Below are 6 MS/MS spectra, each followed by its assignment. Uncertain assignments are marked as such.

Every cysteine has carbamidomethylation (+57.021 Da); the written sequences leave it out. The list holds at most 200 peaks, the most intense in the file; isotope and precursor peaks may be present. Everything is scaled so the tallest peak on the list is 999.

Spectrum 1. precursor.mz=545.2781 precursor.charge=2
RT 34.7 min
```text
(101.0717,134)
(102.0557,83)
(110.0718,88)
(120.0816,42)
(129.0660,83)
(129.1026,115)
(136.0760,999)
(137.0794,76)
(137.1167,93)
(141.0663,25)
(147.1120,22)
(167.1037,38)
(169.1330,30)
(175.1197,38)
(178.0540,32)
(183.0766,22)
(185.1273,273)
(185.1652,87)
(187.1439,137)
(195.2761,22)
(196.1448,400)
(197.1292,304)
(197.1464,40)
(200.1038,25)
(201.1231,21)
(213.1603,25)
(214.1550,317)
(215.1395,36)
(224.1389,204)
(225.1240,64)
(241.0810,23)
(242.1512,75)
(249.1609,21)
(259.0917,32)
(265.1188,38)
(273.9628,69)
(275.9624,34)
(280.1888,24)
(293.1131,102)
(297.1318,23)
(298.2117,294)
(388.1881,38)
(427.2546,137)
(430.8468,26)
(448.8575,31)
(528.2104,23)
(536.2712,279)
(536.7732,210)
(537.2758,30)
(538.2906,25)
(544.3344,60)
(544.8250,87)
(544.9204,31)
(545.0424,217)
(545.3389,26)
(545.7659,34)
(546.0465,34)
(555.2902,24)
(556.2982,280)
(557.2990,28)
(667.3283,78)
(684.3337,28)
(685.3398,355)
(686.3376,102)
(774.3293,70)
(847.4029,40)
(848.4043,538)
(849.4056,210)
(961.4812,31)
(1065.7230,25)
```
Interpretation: QLYEEEIR(+10)
P(correct): 99%
Modified residues: a heavy SILAC label on R8
Bonds covered: 7 of 7
Measured neutral mass: 1088.542 Da
Ion assignments: a_1 = 101.0717, imm(E) = 102.0557, imm(Y) = 136.0760, imm(Y) M+1 = 137.0794, y_1 = 185.1273, a_2 = 214.1550, b_2-H2O = 224.1389, b_2-NH3 = 225.1240, internal EE-H2O = 241.0810, b_2 = 242.1512, internal EE = 259.0917, internal YE-CO = 265.1188, internal YE = 293.1131, y_2 = 298.2117, b_3-NH3 = 388.1881, y_3 = 427.2546, parent-H2O²⁺ = 536.2712, parent-H2O²⁺ M+1 = 536.7732, parent-H2O²⁺ M+2 = 537.2758, y_4-H2O = 538.2906, y_4 = 556.2982, y_4 M+1 = 557.2990, y_5-H2O = 667.3283, y_5 = 685.3398, y_5 M+1 = 686.3376, b_6-H2O = 774.3293, y_6 = 848.4043, y_6 M+1 = 849.4056, y_7 = 961.4812

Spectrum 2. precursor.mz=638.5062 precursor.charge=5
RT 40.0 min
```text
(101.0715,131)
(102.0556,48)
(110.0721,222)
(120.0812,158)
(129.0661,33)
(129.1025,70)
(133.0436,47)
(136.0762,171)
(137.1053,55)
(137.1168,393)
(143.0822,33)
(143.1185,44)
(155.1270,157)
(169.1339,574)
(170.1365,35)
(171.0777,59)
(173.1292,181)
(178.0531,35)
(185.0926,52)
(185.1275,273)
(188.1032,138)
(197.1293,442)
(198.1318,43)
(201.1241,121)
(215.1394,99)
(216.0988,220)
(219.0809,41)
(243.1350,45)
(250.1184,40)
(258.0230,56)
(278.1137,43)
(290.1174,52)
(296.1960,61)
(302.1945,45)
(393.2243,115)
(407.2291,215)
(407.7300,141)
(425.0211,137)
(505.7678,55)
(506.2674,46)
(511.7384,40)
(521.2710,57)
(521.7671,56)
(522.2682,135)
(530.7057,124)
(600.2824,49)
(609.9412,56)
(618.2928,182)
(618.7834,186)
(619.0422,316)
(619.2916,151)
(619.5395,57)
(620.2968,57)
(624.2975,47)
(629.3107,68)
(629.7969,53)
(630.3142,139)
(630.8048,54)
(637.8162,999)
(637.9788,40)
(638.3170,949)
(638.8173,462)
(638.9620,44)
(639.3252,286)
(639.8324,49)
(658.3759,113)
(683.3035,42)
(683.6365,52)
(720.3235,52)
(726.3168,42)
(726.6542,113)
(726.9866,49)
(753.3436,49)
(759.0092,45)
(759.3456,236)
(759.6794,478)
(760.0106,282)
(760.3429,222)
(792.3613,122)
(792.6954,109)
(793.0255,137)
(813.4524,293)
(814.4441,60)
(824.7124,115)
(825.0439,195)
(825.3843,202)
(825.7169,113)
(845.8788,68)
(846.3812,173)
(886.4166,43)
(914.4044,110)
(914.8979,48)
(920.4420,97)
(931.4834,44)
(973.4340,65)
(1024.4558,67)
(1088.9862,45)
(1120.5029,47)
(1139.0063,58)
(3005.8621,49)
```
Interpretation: SIM(ox)AAAGVPVVEGYHGEDQSDQCLK(+8)EHAR(+10)
P(correct): 99%
Modified residues: oxidation on M3, a heavy SILAC label on K25 and a heavy SILAC label on R29
Bonds covered: 14 of 28
Measured neutral mass: 3187.495 Da
Ion assignments: imm(Q) = 101.0715, imm(E) = 102.0556, imm(H) = 110.0721, imm(C(cam)) = 133.0436, imm(Y) = 136.0762, a_2 = 173.1292, y_1 = 185.1275, b_2 = 201.1241, internal M(ox)AA = 290.1174, internal VPV = 296.1960, y_3 = 393.2243, y_8-H2O²⁺ = 521.2710, y_4 = 522.2682, b_7-H2O = 600.2824, y_15³⁺ = 609.9412, b_7 = 618.2928, b_7 M+1 = 619.2916, b_7 M+2 = 620.2968, y_5 = 658.3759, y_17³⁺ = 683.3035, y_17³⁺ M+1 = 683.6365, y_18³⁺ = 726.3168, y_19³⁺ = 759.3456, y_19³⁺ M+1 = 759.6794, y_19³⁺ M+2 = 760.0106, y_19³⁺ M+3 = 760.3429, y_20³⁺ = 792.3613, y_20³⁺ M+1 = 792.6954, y_20³⁺ M+2 = 793.0255, y_21³⁺ = 824.7124, y_21³⁺ M+1 = 825.0439, y_21³⁺ M+2 = 825.3843, y_21³⁺ M+3 = 825.7169, y_14²⁺ = 845.8788, y_15²⁺ = 914.4044, y_15²⁺ M+1 = 914.8979, y_7 = 931.4834, y_17²⁺ = 1024.4558, y_18²⁺ = 1088.9862, b_22-H2O²⁺ = 1120.5029

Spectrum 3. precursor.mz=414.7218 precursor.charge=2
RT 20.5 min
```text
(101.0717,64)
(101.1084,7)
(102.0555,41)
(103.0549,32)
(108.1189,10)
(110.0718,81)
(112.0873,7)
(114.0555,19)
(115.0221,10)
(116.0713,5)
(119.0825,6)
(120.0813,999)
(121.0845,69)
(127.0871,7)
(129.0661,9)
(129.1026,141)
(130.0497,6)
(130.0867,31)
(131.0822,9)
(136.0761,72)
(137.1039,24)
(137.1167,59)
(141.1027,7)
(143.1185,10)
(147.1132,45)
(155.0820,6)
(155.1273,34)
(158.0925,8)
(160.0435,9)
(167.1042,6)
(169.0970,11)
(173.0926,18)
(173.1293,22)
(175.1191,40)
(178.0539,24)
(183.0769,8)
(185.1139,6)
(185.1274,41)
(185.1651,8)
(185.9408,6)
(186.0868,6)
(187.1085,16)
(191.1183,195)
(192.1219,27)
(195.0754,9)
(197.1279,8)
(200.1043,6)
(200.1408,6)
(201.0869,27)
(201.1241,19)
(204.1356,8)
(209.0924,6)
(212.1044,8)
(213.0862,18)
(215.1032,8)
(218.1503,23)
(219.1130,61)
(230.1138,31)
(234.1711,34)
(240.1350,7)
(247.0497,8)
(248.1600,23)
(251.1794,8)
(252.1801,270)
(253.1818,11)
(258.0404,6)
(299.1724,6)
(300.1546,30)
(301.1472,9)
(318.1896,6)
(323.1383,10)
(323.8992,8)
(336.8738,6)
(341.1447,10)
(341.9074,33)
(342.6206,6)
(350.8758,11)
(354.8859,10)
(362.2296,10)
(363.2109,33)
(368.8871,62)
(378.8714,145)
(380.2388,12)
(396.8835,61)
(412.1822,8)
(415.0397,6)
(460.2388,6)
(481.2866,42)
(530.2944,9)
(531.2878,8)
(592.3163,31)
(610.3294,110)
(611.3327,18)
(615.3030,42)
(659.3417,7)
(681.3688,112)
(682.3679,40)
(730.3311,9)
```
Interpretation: FAETQPK(+8)
P(correct): 99%
Modified residues: a heavy SILAC label on K7
Bonds covered: 6 of 6
Measured neutral mass: 827.429 Da
Ion assignments: imm(Q) = 101.0717, imm(E) = 102.0555, imm(F) = 120.0813, imm(F) M+1 = 121.0845, y_1-H2O = 137.1167, y_1 = 155.1273, internal AE-CO = 173.0926, internal AE-H2O = 183.0769, a_2 = 191.1183, a_2 M+1 = 192.1219, internal AE = 201.0869, internal TQ-H2O = 212.1044, b_2 = 219.1130, internal TQ = 230.1138, y_2-H2O = 234.1711, y_2 = 252.1801, y_2 M+1 = 253.1818, y_3-H2O = 362.2296, y_3-NH3 = 363.2109, y_3 = 380.2388, y_4 = 481.2866, y_5-H2O = 592.3163, y_5 = 610.3294, y_5 M+1 = 611.3327, y_6 = 681.3688, y_6 M+1 = 682.3679

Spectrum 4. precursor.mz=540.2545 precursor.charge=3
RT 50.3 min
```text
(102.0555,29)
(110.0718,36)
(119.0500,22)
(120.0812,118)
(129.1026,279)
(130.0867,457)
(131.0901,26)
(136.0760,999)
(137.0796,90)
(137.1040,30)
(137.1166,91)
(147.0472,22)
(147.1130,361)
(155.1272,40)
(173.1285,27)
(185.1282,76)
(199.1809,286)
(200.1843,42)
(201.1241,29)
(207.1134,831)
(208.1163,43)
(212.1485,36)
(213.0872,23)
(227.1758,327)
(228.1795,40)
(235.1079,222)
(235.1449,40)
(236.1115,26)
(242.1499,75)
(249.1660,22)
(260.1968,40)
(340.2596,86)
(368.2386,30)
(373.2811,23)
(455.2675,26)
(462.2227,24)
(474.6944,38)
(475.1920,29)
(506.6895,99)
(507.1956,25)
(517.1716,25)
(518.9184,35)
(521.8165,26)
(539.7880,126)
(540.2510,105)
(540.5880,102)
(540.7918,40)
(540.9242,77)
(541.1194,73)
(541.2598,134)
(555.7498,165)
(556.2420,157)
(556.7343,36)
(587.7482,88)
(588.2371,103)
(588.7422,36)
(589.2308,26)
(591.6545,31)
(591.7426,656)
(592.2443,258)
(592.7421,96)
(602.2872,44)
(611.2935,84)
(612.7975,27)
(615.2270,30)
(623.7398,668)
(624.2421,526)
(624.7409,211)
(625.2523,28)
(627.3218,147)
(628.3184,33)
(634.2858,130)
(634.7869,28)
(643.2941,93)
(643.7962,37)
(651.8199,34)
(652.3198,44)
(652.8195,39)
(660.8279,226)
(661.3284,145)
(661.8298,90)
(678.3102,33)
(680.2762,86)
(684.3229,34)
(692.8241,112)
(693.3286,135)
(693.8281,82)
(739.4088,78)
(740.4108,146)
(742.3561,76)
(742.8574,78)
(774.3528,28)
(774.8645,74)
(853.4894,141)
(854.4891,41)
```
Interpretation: AYVEANQM(ox)LGDLIK with a calcium ion in place of two protons (+37.947 Da); the site is not settled
P(correct): 30%
Measured neutral mass: 1617.742 Da
Ion assignments: y_1-H2O = 129.1026, y_1-NH3 = 130.0867, y_1-NH3 M+1 = 131.0901, imm(Y) = 136.0760, imm(Y) M+1 = 137.0796, y_1 = 147.1130, a_2 = 207.1134, a_2 M+1 = 208.1163, b_2 = 235.1079, b_2 M+1 = 236.1115, y_2 = 260.1968, y_3 = 373.2811, y_12³⁺ = 462.2227, parent-CH4SO³⁺ = 518.9184, parent³⁺ = 540.2510, parent³⁺ M+1 = 540.5880, parent³⁺ M+2 = 540.9242, parent³⁺ M+3 = 541.2598, y_11-CH4SO²⁺ = 611.2935, y_11-H2O²⁺ = 634.2858, y_11-H2O²⁺ M+1 = 634.7869, y_11²⁺ = 643.2941, y_11²⁺ M+1 = 643.7962, y_12-CH4SO²⁺ = 660.8279, y_12-CH4SO²⁺ M+1 = 661.3284, y_12-CH4SO²⁺ M+2 = 661.8298, y_12²⁺ = 692.8241, y_12²⁺ M+1 = 693.3286, y_12²⁺ M+2 = 693.8281, y_13-CH4SO²⁺ = 742.3561, y_13-CH4SO²⁺ M+1 = 742.8574, y_13²⁺ = 774.3528

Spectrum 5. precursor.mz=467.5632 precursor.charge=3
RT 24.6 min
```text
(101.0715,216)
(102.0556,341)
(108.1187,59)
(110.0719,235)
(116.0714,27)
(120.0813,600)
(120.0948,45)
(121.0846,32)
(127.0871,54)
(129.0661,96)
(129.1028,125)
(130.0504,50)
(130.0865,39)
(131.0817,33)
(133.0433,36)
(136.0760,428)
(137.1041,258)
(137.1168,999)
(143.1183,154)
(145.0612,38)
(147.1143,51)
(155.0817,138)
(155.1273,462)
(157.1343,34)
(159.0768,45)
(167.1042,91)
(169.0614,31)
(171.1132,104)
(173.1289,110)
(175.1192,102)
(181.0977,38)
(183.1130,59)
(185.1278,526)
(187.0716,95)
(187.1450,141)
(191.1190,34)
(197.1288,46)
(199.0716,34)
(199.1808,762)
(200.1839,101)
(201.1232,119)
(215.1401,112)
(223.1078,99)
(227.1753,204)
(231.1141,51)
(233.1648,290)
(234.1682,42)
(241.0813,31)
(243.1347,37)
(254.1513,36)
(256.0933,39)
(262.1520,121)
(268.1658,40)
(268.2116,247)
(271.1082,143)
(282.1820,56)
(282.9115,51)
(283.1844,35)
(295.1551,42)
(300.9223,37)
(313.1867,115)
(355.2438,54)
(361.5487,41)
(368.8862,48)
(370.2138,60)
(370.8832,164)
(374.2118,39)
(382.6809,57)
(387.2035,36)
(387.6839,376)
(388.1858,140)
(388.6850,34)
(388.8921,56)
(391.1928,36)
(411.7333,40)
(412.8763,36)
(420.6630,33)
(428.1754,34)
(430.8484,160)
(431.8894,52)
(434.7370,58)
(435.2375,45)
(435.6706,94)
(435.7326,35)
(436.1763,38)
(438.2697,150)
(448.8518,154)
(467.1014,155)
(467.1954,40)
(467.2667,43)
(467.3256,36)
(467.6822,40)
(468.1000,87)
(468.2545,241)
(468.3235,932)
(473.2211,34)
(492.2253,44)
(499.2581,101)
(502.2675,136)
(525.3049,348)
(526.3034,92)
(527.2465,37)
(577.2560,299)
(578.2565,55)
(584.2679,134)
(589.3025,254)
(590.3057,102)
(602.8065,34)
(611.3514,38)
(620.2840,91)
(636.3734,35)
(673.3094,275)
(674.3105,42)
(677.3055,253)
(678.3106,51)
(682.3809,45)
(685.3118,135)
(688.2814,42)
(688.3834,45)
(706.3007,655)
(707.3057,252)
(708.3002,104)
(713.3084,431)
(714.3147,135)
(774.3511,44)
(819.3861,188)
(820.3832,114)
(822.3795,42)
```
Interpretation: SR(+10)SGEGEVSGLM(ox)R(+10)
P(correct): 75%
Measured neutral mass: 1399.668 Da
Ion assignments: imm(E) = 102.0556, y_1 = 185.1278, b_2 = 254.1513, y_2-CH4SO = 268.1658, y_5²⁺ = 295.1551, a_3 = 313.1867, y_4-CH4SO = 438.2697, y_4 = 502.2675, y_5-CH4SO = 525.3049, y_5-CH4SO M+1 = 526.3034, b_5 = 527.2465, b_6 = 584.2679, y_5 = 589.3025, y_5 M+1 = 590.3057, a_7 = 685.3118, b_7 = 713.3084, b_7 M+1 = 714.3147

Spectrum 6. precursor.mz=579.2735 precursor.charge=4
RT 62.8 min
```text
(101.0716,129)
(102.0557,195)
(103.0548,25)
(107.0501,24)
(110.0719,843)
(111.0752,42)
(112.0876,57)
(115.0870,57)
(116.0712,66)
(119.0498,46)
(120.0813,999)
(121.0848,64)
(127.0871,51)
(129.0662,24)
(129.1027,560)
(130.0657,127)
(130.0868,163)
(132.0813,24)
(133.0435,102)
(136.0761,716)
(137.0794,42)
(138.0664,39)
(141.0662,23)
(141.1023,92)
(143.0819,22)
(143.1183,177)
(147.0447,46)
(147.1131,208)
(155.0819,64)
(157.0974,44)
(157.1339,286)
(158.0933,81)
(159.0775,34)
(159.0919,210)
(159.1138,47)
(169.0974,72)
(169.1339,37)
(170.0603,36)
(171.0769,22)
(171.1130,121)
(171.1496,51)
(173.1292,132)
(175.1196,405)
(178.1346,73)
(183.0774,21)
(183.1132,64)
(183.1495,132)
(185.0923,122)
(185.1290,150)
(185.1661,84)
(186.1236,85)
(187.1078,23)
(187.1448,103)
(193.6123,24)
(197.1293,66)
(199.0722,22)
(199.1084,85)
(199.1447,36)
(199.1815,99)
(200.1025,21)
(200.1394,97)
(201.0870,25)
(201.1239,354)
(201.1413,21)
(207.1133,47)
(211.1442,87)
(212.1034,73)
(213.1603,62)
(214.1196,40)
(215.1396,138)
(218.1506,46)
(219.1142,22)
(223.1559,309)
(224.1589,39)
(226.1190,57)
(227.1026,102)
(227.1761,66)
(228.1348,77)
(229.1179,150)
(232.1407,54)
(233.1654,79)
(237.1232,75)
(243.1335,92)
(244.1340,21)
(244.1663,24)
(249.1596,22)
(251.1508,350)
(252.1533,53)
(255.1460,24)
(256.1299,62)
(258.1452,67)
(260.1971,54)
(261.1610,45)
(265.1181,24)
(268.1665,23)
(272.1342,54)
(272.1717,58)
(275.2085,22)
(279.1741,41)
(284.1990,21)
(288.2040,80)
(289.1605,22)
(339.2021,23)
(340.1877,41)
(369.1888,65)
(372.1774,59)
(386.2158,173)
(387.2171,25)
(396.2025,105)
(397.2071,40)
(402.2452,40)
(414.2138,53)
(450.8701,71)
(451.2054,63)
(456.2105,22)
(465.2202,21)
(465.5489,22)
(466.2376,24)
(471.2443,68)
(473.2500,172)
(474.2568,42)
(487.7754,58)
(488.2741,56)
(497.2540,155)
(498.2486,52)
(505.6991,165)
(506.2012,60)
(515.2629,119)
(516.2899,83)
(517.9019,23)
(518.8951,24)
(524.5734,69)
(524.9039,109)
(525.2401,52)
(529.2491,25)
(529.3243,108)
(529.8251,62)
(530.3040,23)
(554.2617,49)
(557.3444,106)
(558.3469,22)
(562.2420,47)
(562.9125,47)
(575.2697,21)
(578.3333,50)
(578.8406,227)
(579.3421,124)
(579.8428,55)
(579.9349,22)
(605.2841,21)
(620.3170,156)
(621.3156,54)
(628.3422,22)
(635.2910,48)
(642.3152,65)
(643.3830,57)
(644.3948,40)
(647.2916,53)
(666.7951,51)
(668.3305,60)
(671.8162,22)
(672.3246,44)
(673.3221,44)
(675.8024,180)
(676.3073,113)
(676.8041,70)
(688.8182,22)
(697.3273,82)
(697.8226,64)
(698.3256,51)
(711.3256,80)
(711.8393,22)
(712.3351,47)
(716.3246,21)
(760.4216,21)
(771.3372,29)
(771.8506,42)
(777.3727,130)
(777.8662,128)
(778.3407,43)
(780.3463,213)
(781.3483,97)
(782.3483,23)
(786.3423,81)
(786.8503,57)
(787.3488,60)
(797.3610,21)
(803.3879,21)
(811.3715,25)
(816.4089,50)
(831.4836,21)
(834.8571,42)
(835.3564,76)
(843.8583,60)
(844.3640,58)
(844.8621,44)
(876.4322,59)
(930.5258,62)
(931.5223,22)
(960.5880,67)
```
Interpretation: HLYTLDGGDIINALCFSPNR and a potassium ion in place of a proton (+37.956 Da), position not fixed by the fragments
P(correct): 90%
Measured neutral mass: 2313.065 Da
Ion assignments: imm(H) = 110.0719, imm(H) M+1 = 111.0752, imm(R-NH3) = 112.0876, imm(F) = 120.0813, imm(F) M+1 = 121.0848, imm(C(cam)) = 133.0435, imm(Y) = 136.0761, imm(Y) M+1 = 137.0794, internal SP-CO = 157.0974, internal AL-CO = 157.1339, y_1-NH3 = 158.0933, y_1 = 175.1196, internal SP = 185.0923, internal AL = 185.1290, internal TL-CO = 187.1448, y_3²⁺ = 193.6123, internal TL-H2O = 197.1293, internal II-CO = 199.1815, internal IN-CO = 200.1394, internal LD-CO = 201.1239, internal IN-CO M+1 = 201.1413, internal PN = 212.1034, internal TL = 215.1396, a_2 = 223.1559, a_2 M+1 = 224.1589, internal II = 227.1761, internal IN = 228.1348, internal LD = 229.1179, y_4²⁺ = 237.1232, b_2 = 251.1508, b_2 M+1 = 252.1533, internal YT = 265.1181, y_2-NH3 = 272.1342, y_2 = 289.1605, y_3-NH3 = 369.1888, y_3 = 386.2158, y_3 M+1 = 387.2171, b_3-H2O = 396.2025, b_3-H2O M+1 = 397.2071, b_3 = 414.2138, y_4 = 473.2500, y_4 M+1 = 474.2568, b_4-H2O = 497.2540, b_9²⁺ = 505.6991, b_9²⁺ M+1 = 506.2012, b_4 = 515.2629, b_10²⁺ = 562.2420, y_5 = 620.3170, y_5 M+1 = 621.3156, b_5 = 628.3422, b_12-H2O²⁺ = 666.7951, b_12²⁺ = 675.8024, b_12²⁺ M+1 = 676.3073, b_12²⁺ M+2 = 676.8041, b_13²⁺ = 711.3256, y_6 = 780.3463, y_6 M+1 = 781.3483, y_6 M+2 = 782.3483, y_14²⁺ = 786.3423, y_14²⁺ M+1 = 786.8503, y_14²⁺ M+2 = 787.3488, y_15-H2O²⁺ = 834.8571, y_15-NH3²⁺ = 835.3564, y_15²⁺ = 843.8583, y_15²⁺ M+1 = 844.3640, y_15²⁺ M+2 = 844.8621

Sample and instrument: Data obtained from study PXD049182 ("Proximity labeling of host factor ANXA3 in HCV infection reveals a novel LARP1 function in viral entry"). Recorded for this sample: organism: Homo sapiens; hepatitis C virus; strain: Huh7.5; material: cell lysate streptavidin pull-down; extract: biotinylated proteins, streptavidin enrichment, in-gel trypsin digest. Proteolysis: trypsin. Instrument used: Q Exactive. Fragmentation used: HCD.